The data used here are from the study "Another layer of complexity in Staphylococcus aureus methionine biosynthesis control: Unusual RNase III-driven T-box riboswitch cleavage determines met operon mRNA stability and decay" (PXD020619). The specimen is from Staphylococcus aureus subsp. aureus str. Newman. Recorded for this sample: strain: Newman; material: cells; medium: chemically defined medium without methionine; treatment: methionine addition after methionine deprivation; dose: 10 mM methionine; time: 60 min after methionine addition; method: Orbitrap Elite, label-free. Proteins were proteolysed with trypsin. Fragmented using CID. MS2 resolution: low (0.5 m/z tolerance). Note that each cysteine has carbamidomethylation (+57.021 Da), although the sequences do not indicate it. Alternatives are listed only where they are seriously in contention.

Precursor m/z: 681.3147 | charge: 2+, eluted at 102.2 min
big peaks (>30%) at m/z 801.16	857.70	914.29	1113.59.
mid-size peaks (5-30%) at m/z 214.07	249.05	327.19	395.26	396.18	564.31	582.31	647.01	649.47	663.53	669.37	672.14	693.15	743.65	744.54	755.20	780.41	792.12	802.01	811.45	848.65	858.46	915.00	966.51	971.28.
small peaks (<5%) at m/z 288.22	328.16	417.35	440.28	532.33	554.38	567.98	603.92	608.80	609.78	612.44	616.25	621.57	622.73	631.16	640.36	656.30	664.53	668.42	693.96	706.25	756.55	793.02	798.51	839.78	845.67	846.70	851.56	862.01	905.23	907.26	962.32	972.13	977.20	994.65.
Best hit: TM[Oxidation]FWSEFEIR
Estimated confidence: firm
Cleavages seen: 6 of 9; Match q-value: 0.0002; Protein: Uncharacterized hydrolase SAV2581 (SAV2581, Q99R57); Order taken from the database: T1-M2, E6-F7, I9-R10
Peaks accounted for: 288.22 y2 | 417.35 y3 | 780.41 y6 | 966.51 y7 | 1113.59 y8 | 249.05 b2 | 396.18 b3 | 582.31 b4 | 669.37 b5 | 672.14 precursor-H2O^2